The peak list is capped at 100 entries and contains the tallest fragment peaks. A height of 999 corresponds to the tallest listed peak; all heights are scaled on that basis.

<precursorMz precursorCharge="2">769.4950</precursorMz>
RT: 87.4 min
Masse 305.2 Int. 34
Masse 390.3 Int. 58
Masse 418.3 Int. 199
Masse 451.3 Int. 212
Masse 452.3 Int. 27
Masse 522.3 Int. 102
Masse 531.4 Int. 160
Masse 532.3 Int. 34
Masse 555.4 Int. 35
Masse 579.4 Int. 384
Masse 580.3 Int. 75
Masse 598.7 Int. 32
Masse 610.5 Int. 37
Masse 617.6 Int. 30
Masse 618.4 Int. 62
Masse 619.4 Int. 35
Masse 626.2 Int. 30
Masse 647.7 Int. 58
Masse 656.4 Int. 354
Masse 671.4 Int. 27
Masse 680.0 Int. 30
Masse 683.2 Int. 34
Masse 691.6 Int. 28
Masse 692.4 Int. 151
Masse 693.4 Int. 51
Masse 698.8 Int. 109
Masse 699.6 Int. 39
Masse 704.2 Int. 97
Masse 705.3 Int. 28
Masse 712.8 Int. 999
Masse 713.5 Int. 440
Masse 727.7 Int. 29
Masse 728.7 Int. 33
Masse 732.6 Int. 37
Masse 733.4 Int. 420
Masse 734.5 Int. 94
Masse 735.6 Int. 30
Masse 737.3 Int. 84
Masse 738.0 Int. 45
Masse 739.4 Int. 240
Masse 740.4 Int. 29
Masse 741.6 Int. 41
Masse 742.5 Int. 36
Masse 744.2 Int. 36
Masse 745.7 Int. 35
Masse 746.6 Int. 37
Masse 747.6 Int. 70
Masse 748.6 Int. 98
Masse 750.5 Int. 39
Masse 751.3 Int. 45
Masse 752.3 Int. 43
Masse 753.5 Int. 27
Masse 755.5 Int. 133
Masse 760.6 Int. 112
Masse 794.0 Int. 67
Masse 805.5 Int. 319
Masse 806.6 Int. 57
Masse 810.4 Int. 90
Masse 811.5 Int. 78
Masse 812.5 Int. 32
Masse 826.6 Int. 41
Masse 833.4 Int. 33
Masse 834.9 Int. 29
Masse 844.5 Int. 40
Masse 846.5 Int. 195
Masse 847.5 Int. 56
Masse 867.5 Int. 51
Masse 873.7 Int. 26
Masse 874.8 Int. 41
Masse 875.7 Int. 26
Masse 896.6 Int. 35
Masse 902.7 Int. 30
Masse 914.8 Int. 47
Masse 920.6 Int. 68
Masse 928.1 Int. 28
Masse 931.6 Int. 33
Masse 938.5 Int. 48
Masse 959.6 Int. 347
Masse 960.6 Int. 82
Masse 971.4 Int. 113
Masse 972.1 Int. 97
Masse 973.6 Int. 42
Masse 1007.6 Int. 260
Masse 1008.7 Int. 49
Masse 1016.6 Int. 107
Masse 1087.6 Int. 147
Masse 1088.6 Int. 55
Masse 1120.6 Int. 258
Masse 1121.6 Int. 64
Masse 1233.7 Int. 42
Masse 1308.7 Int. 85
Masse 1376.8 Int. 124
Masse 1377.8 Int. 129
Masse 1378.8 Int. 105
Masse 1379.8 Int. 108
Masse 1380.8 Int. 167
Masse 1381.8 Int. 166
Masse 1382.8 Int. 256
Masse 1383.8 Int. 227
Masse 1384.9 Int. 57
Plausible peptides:
* (+304.21)-LISDLLGAK(+304.21) (0.99)
Molecular formula: C58[13C]14H126N12[15N]4O19
Theoretical neutral mass: 1536.9736 Da
Order taken from the database: none
Peaks accounted for: a1 390.3 | b1 418.3 | y1 451.3 | y1 iso1 452.3 | y2 522.3 | b2 531.4 | b2 iso1 532.3 | y3 579.4 | y3 iso1 580.3 | b3 618.4 | y4 692.4 | y4 iso1 693.4 | b4 733.4 | b4 iso1 734.5 | prec-H2O^2 760.6 | y5 805.5 | y5 iso1 806.6 | b5 846.5 | b5 iso1 847.5 | y6 920.6 | a6 931.6 | b6 959.6 | b6 iso1 960.6 | y7 1007.6 | y7 iso1 1008.7 | b7 1016.6 | b8 1087.6 | b8 iso1 1088.6 | y8 1120.6 | y8 iso1 1121.6

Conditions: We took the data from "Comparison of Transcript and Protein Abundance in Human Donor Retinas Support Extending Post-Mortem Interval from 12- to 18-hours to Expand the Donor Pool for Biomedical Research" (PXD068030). The origin of the sample is Homo sapiens. Conditions of this sample: material: retina (macular punch inferior to fovea); mixed in multiplex: post-mortem interval 12 h and 18 h, 7 donors; fraction: high pH fraction 35% acetonitrile. Proteins were digested with trypsin. Recorded with CID fragmentation (instrument: Orbitrap Eclipse). Fragment masses are of low resolution, good to about 0.5 m/z.